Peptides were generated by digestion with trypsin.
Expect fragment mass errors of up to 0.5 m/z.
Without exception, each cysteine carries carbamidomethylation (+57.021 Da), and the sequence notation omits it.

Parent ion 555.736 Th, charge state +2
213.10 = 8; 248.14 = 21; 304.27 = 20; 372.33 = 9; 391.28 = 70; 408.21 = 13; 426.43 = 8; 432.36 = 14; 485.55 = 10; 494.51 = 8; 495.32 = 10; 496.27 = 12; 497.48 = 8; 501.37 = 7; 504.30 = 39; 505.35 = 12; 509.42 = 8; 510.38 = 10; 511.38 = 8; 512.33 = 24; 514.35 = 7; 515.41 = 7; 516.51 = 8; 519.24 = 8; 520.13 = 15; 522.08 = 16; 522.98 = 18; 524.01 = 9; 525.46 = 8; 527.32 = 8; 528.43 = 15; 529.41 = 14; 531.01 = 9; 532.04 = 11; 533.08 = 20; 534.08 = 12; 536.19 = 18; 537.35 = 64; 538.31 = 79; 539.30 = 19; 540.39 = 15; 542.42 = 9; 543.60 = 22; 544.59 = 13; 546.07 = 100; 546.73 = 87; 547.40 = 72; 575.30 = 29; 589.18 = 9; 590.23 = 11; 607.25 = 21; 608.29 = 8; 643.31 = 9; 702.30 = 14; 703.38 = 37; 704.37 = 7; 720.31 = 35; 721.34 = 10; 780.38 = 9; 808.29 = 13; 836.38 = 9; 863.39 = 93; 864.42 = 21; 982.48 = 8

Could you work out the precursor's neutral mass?
That works out to 1109.457 Da: (m/z − 1.00728) × 2.

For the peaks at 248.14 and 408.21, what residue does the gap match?
Gap: 160.07 | Match: cysteine (C) with carbamidomethylation | Residue mass: 160.03

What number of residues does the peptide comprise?
It contains 9 residues.

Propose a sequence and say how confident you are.
1) SCCQALSER - 99%

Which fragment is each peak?
248.14 is b2, 304.27 is y2, 391.28 is y3, 408.21 is b3, 432.36 is y7++, 504.30 is y4, 505.35 is y4 13C, 512.33 is y8++, 519.24 is b4-NH3, 536.19 is b4, 546.73 is p-H2O++, 575.30 is y5, 589.18 is b5-H2O, 590.23 is b5-NH3, 607.25 is b5, 608.29 is b5 13C, 702.30 is b6-H2O, 703.38 is y6, 704.37 is y6 13C, 720.31 is b6, 721.34 is b6 13C, 863.39 is y7, 864.42 is y7 13C

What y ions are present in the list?
y2, y3, y4, y5, y6, y7 and y8.